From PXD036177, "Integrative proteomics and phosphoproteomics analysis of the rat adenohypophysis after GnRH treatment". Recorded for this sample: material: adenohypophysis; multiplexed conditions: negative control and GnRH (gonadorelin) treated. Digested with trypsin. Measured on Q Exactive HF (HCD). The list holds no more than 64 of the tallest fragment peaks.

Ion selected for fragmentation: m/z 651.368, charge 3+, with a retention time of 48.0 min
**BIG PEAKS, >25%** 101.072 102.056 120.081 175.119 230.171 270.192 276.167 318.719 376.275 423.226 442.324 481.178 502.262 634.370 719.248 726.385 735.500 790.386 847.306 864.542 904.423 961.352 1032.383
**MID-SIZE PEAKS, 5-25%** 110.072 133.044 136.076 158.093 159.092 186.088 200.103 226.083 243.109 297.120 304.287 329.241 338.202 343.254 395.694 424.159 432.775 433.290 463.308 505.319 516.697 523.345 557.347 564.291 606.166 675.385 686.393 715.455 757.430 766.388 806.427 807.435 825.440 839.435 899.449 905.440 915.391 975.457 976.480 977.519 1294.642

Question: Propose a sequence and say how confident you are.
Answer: (tmt)-LVPPVELANPENQFR
Conf.: 99%

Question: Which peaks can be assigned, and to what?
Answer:
* 442.324 = b_2
* 790.386 = y_6
* 864.542 = b_6
* 230.171 = whole tag
* 175.119 = y_1
* 904.423 = y_7
* 120.081 = immonium F
* 101.072 = immonium Q
* 735.500 = b_5
* 102.056 = immonium E
* 423.226 = internal-PPVE
* 564.291 = y_4
* 343.254 = b_1
* 975.457 = y_8
* 395.694 = y_6++
* 158.093 = y_1-NH3

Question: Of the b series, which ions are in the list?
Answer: b1, b2, b5 and b6.

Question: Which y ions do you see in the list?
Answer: y1, y4, y6, y7 and y8.

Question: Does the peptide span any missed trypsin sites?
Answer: Zero.

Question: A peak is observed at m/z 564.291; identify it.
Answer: m/z 564.291, ion y_4, the last 4 residues (NQFR), charge 1+.